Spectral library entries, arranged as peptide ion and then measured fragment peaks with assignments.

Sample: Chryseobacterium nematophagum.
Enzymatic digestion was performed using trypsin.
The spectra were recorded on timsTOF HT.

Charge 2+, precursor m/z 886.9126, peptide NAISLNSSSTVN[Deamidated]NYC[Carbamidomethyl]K
282.144 : 4% = b3-NH3+
299.172 : 39% = b3+
307.144 : 6% = y2+
367.238 : 4%
368.192 : 27% = b4-H2O+
386.204 : 23% = b4+
453.284 : 5%
470.209 : 11% = y3+
481.278 : 20% = b5-H2O+
499.288 : 14% = b5+
579.275 : 4%
584.253 : 24% = y4+
585.342 : 4%
595.316 : 5% = b6-H2O+
613.330 : 16% = b6+
653.311 : 3%
682.344 : 11%
682.364 : 4%
683.328 : 4%
697.296 : 7%
699.278 : 100% = y5+
700.361 : 14% = b7+
701.271 : 7%
735.331 : 4%
737.829 : 6% = y13++
738.331 : 8% = y13++ M+1
752.357 : 6%
770.361 : 3% = b8-NH3+
785.357 : 4%
787.406 : 5%
793.884 : 3%
798.348 : 28% = y6+
856.416 : 6% = b9-H2O+
868.897 : 5%
869.886 : 4%
877.902 : 9% = p-H2O++
877.920 : 8%
878.400 : 23% = p-NH3++
881.376 : 4% = y7-H2O+
899.393 : 22% = y7+
957.463 : 10% = b10-H2O+
986.426 : 26% = y8+
1056.534 : 9% = b11-H2O+
1073.458 : 34% = y9+
1142.482 : 5% = y10-H2O+
1160.490 : 35% = y10+
1256.502 : 11%
1273.548 : 3%
1274.534 : 52% = y11+
1303.618 : 4% = b13+
1369.603 : 4% = y12-H2O+
1387.620 : 26% = y12+
1456.622 : 6%
1456.635 : 9% = y13-H2O+
1474.650 : 51% = y13+
1570.734 : 7%
1587.738 : 32% = y14+
1649.784 : 3%
1658.781 : 4% = y15+
1736.794 : 16%
1756.793 : 22%
1771.874 : 11%
1772.818 : 90% = p+
1774.939 : 5%
Reliability: very likely, 90%
Lower-ranked matches: NAISLNSSSTVNN[Deamidated]YC[Carbamidomethyl]K (long shot, 10%)

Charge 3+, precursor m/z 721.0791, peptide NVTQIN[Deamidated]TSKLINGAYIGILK
260.197 : 3% = y2+
263.101 : 4%
411.206 : 4%
432.209 : 4% = internal N[Deamidated]TSK
440.267 : 5%
475.245 : 4%
475.768 : 4%
481.779 : 4%
542.301 : 7%
545.351 : 5%
551.307 : 3%
551.802 : 4%
553.384 : 4%
556.305 : 6% = b5+
603.281 : 4%
607.709 : 4%
611.027 : 7%
615.339 : 5%
615.370 : 5%
643.362 : 8%
651.042 : 4%
672.349 : 8%
683.844 : 3%
695.433 : 3% = y13++
706.451 : 12% = y6+
708.466 : 3%
745.961 : 3% = y14++
758.442 : 3%
771.435 : 6%
771.458 : 10%
777.488 : 4% = y7+
779.922 : 4%
782.400 : 6%
794.954 : 5% = y15-NH3++
799.477 : 5%
805.372 : 3%
834.501 : 12% = y8+
834.517 : 13%
853.991 : 3%
875.423 : 4%
887.491 : 6%
895.483 : 5%
924.075 : 4%
948.554 : 45% = y9+
951.479 : 3%
957.535 : 5%
970.533 : 4%
971.526 : 4%
975.581 : 7%
1021.080 : 4%
1063.635 : 6%
1100.587 : 5% = b10+
1114.611 : 4%
1303.827 : 3%
1490.887 : 7% = y14+
1605.932 : 46% = y15+
1719.005 : 56% = y16+
1829.041 : 14% = y17-H2O+
1847.072 : 27% = y17+
1930.087 : 16% = y18-H2O+
1948.110 : 100% = y18+
2057.165 : 16%
2114.261 : 5%
2143.231 : 12%
Reliability: very likely, 95%

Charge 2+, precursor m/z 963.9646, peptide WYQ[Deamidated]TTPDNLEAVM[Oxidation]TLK
322.154 : 9% = a2+
350.152 : 6% = b2+
428.216 : 9% = internal NLEA
462.168 : 3% = b3-NH3+
477.197 : 3%
479.193 : 10% = b3+
575.300 : 5% = y10++
580.242 : 8% = b4+
607.344 : 3% = y5+
623.829 : 2% = y11++
624.325 : 3% = y11++ M+1
635.285 : 4%
645.268 : 5%
645.281 : 4%
653.290 : 7% = a5+
663.278 : 20% = b5-H2O+
678.391 : 3% = y6+
681.272 : 4%
681.292 : 5% = b5+
734.373 : 3%
753.300 : 2%
780.894 : 3%
789.882 : 2%
789.905 : 2%
790.389 : 3% = y7-NH3+
807.431 : 6% = y7+
827.408 : 6%
867.447 : 6%
870.923 : 3% = y15++
879.926 : 3%
898.971 : 4%
899.402 : 2%
904.974 : 3%
928.983 : 2%
947.423 : 2%
955.961 : 4%
981.486 : 4%
981.503 : 3%
1166.570 : 6%
1246.630 : 38% = y11+
1248.656 : 2%
1348.682 : 3%
1349.692 : 3%
1352.638 : 3%
1499.751 : 4%
1516.700 : 5%
1575.773 : 3%
1581.841 : 4%
1626.725 : 3%
1644.743 : 4%
1739.857 : 3%
1808.937 : 3%
1844.900 : 3%
1883.931 : 3%
1890.894 : 6%
1890.956 : 2%
1892.894 : 5%
1906.916 : 6%
1908.974 : 13%
1909.897 : 21%
1925.853 : 9%
1925.945 : 100%
1928.004 : 16%
1929.880 : 6%
Reliability: near certain, 99%

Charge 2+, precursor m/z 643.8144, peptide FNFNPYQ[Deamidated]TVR
108.919 : 2%
235.120 : 3%
245.090 : 3% = b2-NH3+
262.118 : 10% = b2+
272.133 : 10%
314.109 : 4%
346.246 : 3%
375.230 : 4%
375.238 : 5% = y3+
409.185 : 7% = b3+
409.200 : 4%
423.198 : 6%
461.180 : 6%
473.244 : 3%
491.913 : 3%
498.759 : 7%
499.774 : 3%
504.281 : 9% = y4+
505.270 : 3%
523.234 : 5% = b4+
530.288 : 3%
550.333 : 4%
551.938 : 4%
562.277 : 3%
562.766 : 3%
574.286 : 3%
581.973 : 3%
588.295 : 5%
635.295 : 3% = p-NH3++
635.832 : 4%
637.324 : 5%
646.361 : 3%
667.343 : 16% = y5+
669.332 : 4%
674.362 : 2%
706.872 : 3%
746.378 : 7% = y6-H2O+
746.393 : 3%
755.406 : 3%
755.919 : 3%
764.351 : 3%
764.393 : 100% = y6+
765.374 : 3%
765.425 : 12%
766.409 : 4%
771.353 : 3%
772.414 : 3%
837.446 : 3%
849.355 : 3%
860.430 : 4% = y7-H2O+
862.406 : 3%
878.434 : 34% = y7+
878.514 : 3%
888.424 : 3%
889.403 : 7%
946.485 : 3%
962.518 : 2%
1016.061 : 3%
1016.525 : 9%
1025.510 : 29% = y8+
1056.035 : 3%
1150.522 : 4%
1202.653 : 7%
1287.666 : 91%
Reliability: near certain, 99%

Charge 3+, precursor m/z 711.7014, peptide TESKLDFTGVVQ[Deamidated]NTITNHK
284.169 : 3% = y2+
398.213 : 3% = y3+
478.745 : 5% = y8++
482.243 : 3% = y4-NH3+
499.264 : 14% = y4+
518.277 : 2%
541.295 : 2% = b5-H2O+
559.310 : 4% = b5+
612.347 : 11% = y5+
632.320 : 3%
674.340 : 5% = b6+
681.329 : 2%
692.365 : 2%
695.371 : 3%
713.395 : 14% = y6+
730.365 : 3%
749.385 : 4%
802.395 : 2%
809.422 : 4% = y7-H2O+
810.408 : 3% = y7-NH3+
821.405 : 6% = b7+
827.437 : 29% = y7+
827.445 : 2%
844.441 : 4% = y15++
848.452 : 4%
878.431 : 2%
921.448 : 5%
922.458 : 5% = b8+
938.469 : 13% = y8-H2O+
939.444 : 3%
939.456 : 4% = y8-NH3+
956.481 : 32% = y8+
961.463 : 12% = b9-H2O+
979.478 : 29% = b9+
1038.521 : 4% = y9-NH3+
1050.546 : 8% = a10+
1055.551 : 28% = y9+
1060.536 : 4% = b10-H2O+
1076.572 : 3%
1078.546 : 32% = b10+
1149.616 : 3% = a11+
1154.609 : 3% = y10+
1177.615 : 10% = b11+
1194.611 : 2% = y11-NH3+
1211.628 : 2%
1211.640 : 4% = y11+
1306.642 : 2% = b12+
1404.689 : 2%
1420.705 : 3% = b13+
1421.678 : 3%
1503.733 : 3% = b14-H2O+
1521.744 : 5% = b14+
1574.784 : 3% = y14+
1669.838 : 2% = y15-H2O+
1815.959 : 5% = y16+
1827.950 : 2%
1884.973 : 9% = y17-H2O+
1902.992 : 18% = y17+
1903.001 : 10%
2096.063 : 3%
2098.044 : 3%
2115.076 : 21%
2133.092 : 100% = p+
2137.114 : 6%
Reliability: very likely, 95%